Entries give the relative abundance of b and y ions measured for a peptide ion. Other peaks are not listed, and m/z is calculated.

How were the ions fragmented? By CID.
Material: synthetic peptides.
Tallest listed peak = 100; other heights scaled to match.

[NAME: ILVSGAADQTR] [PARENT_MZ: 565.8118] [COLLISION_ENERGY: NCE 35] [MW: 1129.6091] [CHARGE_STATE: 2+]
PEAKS
[175.119, 2] <y1>
[227.175, 50] <b2>
[276.167, 7] <y2>
[326.244, 20] <b3>
[404.225, 9] <y3>
[413.276, 17] <b4>
[452.728, 73] <y9 2+>
[470.297, 8] <b5>
[509.270, 9] <y10 2+>
[519.252, 25] <y4>
[541.334, 15] <b6>
[590.289, 34] <y5>
[612.372, 15] <b7>
[661.326, 19] <y6>
[718.348, 55] <y7>
[727.398, 6] <b8>
[805.380, 100] <y8>
[855.457, 8] <b9>
[904.448, 93] <y9>
[956.505, 5] <b10>
[1017.532, 2] <y10>

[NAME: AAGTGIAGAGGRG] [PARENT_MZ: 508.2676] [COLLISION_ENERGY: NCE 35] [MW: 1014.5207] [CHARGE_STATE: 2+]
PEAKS
[200.103, 3] <b3>
[232.140, 2] <y2>
[273.143, 1] <y7 2+>
[289.162, 13] <y3>
[301.151, 10] <b4>
[329.685, 2] <y8 2+>
[346.183, 46] <y4>
[358.172, 11] <b5>
[408.720, 9] <y10 2+>
[417.220, 19] <y5>
[437.230, 36] <y11 2+>
[470.752, 85] <b12 2+>
[471.256, 69] <b6>
[472.749, 13] <y12 2+>
[474.242, 96] <y6>
[542.293, 24] <b7>
[545.279, 100] <y7>
[599.315, 12] <b8>
[658.363, 18] <y8>
[670.352, 16] <b9>
[715.385, 31] <y9>
[727.373, 5] <b10>
[784.395, 2] <b11>
[816.432, 4] <y10>
[873.454, 10] <y11>

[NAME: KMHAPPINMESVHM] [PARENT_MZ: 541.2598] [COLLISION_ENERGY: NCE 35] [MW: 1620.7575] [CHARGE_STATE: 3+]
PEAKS
[199.104, 2] <b3 2+>
[237.112, 3] <y4 2+>
[260.143, 4] <b2>
[283.149, 18] <b5 2+>
[287.117, 20] <y2>
[301.634, 1] <y5 2+>
[331.676, 37] <b6 2+>
[367.154, 14] <y6 2+>
[386.186, 9] <y3>
[388.218, 89] <b7 2+>
[397.202, 17] <b3>
[424.175, 25] <y7 2+>
[445.239, 67] <b8 2+>
[468.239, 56] <b4>
[473.218, 74] <y4>
[480.717, 9] <y8 2+>
[510.760, 59] <b9 2+>
[529.244, 17] <y9 2+>
[565.292, 11] <b5>
[575.281, 39] <b10 2+>
[577.770, 85] <y10 2+>
[602.260, 85] <y5>
[613.289, 29] <y11 2+>
[618.797, 15] <b11 2+>
[662.344, 9] <b6>
[668.331, 18] <b12 2+>
[681.818, 12] <y12 2+>
[733.301, 70] <y6>
[736.860, 29] <b13 2+>
[747.339, 25] <y13 2+>
[775.428, 47] <b7>
[847.344, 100] <y7>
[889.471, 14] <b8>
[960.428, 5] <y8>
[1057.480, 6] <y9>
[1154.533, 2] <y10>

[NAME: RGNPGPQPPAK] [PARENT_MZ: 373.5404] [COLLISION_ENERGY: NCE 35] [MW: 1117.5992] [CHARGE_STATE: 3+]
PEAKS
[206.631, 2] <y4 2+>
[213.116, 20] <b4 2+>
[214.130, 5] <b2>
[241.627, 100] <b5 2+>
[290.154, 2] <b6 2+>
[319.187, 35] <y6 2+>
[328.173, 51] <b3>
[354.183, 13] <b7 2+>
[396.224, 23] <y8 2+>
[412.255, 22] <y4>
[482.247, 28] <b5>
[486.754, 2] <b10 2+>
[540.314, 3] <y5>
[637.367, 80] <y6>

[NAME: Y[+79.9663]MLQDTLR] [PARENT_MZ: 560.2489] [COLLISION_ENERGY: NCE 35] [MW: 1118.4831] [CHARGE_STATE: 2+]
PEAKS
[175.119, 7] <y1>
[288.203, 10] <y2>
[373.214, 7] <y6 2+>
[375.077, 52] <b2>
[389.251, 16] <y3>
[438.734, 5] <y7 2+>
[488.161, 35] <b3>
[504.278, 60] <y4>
[616.220, 25] <b4>
[632.336, 62] <y5>
[731.247, 7] <b5>
[745.420, 100] <y6>
[832.295, 8] <b6>
[876.461, 6] <y7>
[945.379, 12] <b7>

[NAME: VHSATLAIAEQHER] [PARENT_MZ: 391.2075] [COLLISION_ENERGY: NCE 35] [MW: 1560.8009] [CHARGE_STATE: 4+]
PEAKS
[248.629, 3] <b5 2+>
[285.143, 3] <y4 2+>
[294.819, 25] <y7 3+>
[305.171, 11] <b6 2+>
[318.498, 48] <y8 3+>
[340.690, 30] <b7 2+>
[349.664, 6] <y5 2+>
[356.193, 16] <y9 3+>
[385.183, 43] <y6 2+>
[397.232, 3] <b8 2+>
[432.751, 3] <b9 2+>
[441.725, 100] <y7 2+>
[477.244, 69] <y8 2+>
[496.251, 12] <b5>
[497.272, 3] <b10 2+>
[533.786, 9] <y9 2+>
[569.279, 1] <y4>
[609.336, 16] <b6>
[663.344, 1] <y12 2+>
[680.373, 11] <b7>

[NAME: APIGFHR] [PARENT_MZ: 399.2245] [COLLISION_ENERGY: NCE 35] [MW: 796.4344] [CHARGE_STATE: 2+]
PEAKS
[169.097, 17] <b2>
[175.119, 8] <y1>
[258.638, 1] <y4 2+>
[282.181, 9] <b3>
[312.178, 8] <y2>
[315.180, 35] <y5 2+>
[339.203, 5] <b4>
[363.706, 100] <y6 2+>
[459.246, 12] <y3>
[486.271, 3] <b5>
[516.268, 68] <y4>
[623.330, 10] <b6>
[629.352, 45] <y5>
[726.405, 2] <y6>

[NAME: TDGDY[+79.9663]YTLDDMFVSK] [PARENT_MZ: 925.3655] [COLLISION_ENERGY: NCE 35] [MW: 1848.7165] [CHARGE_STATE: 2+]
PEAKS
[274.103, 4] <b3>
[333.213, 11] <y3>
[389.130, 7] <b4>
[480.282, 22] <y4>
[528.258, 2] <y9 2+>
[609.789, 3] <y10 2+>
[611.322, 29] <y5>
[632.160, 15] <b5>
[726.349, 41] <y6>
[731.304, 9] <y11 2+>
[788.818, 5] <y12 2+>
[795.223, 40] <b6>
[817.328, 25] <y13 2+>
[841.376, 93] <y7>
[874.842, 8] <y14 2+>
[896.271, 11] <b7>
[954.460, 61] <y8>
[1009.355, 23] <b8>
[1055.508, 100] <y9>
[1124.382, 16] <b9>
[1218.571, 73] <y10>
[1239.409, 14] <b10>
[1370.449, 11] <b11>
[1461.601, 23] <y11>
[1517.518, 9] <b12>
[1576.628, 4] <y12>
[1616.586, 17] <b13>
[1633.649, 7] <y13>
[1703.618, 6] <b14>

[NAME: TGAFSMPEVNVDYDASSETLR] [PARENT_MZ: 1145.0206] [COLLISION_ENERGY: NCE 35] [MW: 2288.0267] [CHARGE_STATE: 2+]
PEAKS
[595.254, 5] <b6>
[605.325, 2] <y5>
[692.307, 6] <b7>
[763.394, 7] <y7>
[847.897, 7] <y15 2+>
[878.421, 7] <y8>
[913.417, 5] <y16 2+>
[920.418, 6] <b9>
[956.933, 2] <y17 2+>
[1030.468, 3] <y18 2+>
[1041.485, 9] <y9>
[1065.986, 2] <y19 2+>
[1133.530, 5] <b11>
[1156.512, 17] <y10>
[1248.557, 4] <b12>
[1255.580, 7] <y11>
[1369.623, 27] <y12>
[1411.620, 2] <b13>
[1468.691, 7] <y13>
[1526.647, 3] <b14>
[1597.684, 4] <b15>
[1684.716, 1] <b16>
[1694.787, 100] <y15>
[1825.827, 6] <y16>
[1912.859, 3] <y17>

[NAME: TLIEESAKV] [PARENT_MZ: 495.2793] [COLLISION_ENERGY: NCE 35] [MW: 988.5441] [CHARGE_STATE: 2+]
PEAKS
[215.139, 38] <b2>
[246.181, 4] <y2>
[317.218, 2] <y3>
[328.223, 8] <b3>
[388.213, 13] <y7 2+>
[404.250, 6] <y4>
[436.740, 31] <b8 2+>
[444.755, 4] <y8 2+>
[457.266, 5] <b4>
[533.293, 8] <y5>
[586.308, 4] <b5>
[662.336, 31] <y6>
[673.340, 2] <b6>
[744.377, 15] <b7>
[775.420, 100] <y7>
[872.472, 18] <b8>

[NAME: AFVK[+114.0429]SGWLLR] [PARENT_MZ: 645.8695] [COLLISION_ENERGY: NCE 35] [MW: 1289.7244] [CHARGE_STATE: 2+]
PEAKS
[219.113, 10] <b2>
[288.203, 12] <y2>
[318.181, 6] <b3>
[366.214, 1] <y6 2+>
[401.287, 21] <y3>
[445.730, 1] <b7 2+>
[487.283, 24] <y7 2+>
[502.272, 2] <b8 2+>
[536.817, 100] <y8 2+>
[558.814, 3] <b9 2+>
[560.319, 32] <b4>
[587.366, 14] <y4>
[610.351, 12] <y9 2+>
[704.373, 6] <b6>
[731.420, 77] <y6>
[890.452, 11] <b7>
[973.558, 36] <y7>
[1003.536, 10] <b8>
[1072.626, 10] <y8>
[1116.620, 19] <b9>

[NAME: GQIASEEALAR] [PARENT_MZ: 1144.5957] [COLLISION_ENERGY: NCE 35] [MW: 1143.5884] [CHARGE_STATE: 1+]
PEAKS
[359.240, 4] <y3>
[370.208, 4] <b4>
[430.277, 94] <y4>
[457.241, 1] <b5>
[559.320, 100] <y5>
[586.283, 4] <b6>
[688.362, 19] <y6>
[715.326, 10] <b7>
[775.394, 21] <y7>
[786.363, 35] <b8>
[846.432, 33] <y8>
[899.447, 30] <b9>
[959.516, 35] <y9>
[970.484, 29] <b10>
[1087.574, 11] <y10>